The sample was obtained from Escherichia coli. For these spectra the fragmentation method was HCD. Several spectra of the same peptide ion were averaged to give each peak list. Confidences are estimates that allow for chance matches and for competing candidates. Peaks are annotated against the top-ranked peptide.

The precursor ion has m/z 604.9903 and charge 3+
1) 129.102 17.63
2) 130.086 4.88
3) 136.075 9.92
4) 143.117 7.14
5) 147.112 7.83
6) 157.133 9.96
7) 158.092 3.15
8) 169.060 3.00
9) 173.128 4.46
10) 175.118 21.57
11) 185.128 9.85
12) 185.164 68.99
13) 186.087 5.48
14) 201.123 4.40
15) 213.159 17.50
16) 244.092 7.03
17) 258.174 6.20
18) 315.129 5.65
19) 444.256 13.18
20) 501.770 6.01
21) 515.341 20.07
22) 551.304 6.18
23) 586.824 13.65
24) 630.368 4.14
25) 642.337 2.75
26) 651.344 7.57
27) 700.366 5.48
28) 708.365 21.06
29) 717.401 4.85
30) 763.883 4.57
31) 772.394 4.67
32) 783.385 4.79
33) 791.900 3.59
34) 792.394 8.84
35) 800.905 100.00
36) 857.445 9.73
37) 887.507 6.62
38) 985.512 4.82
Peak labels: y1 +R (175.118) | y4 +AIR (515.341) | y4++ (258.174) | y5 +N[+0.9840] (630.368) | y6 +S (717.401) | y8 +AV (887.507) | y8++ (444.256) | y9++ +D (501.770) | y10++ +V (551.304) | y11++ +A (586.824) | y12++ +E (651.344) | y13++ +N (708.365) | y14++ +Q (772.394) | y15++ +G (800.905) | y16++ +I (857.445) | b2 +VI (213.159) | y1-NH3 (158.092) | y6-NH3 (700.366) | y9-NH3 (985.512) | y12-H2O++ (642.337) | y14-NH3++ (763.883) | y15-H2O++ (791.900) | y15-NH3++ (792.394) | a2 (185.164) | internal-AI-CO (157.133) | internal-AI (185.128) | internal-GQ (186.087) | internal-NE (244.092) | internal-NEA (315.129)
First choice: VIGQNEAVDAVSN[+0.9840]AIRR, 99%
Mods: deamidation on N13
Elemental formula: C75H129N25O27
Calculated mass: 1811.9490 Da
Share of listed intensity explained: 86%
Taxon: Escherichia coli
Residues whose order the peaks leave open: A10-V11, A14-R16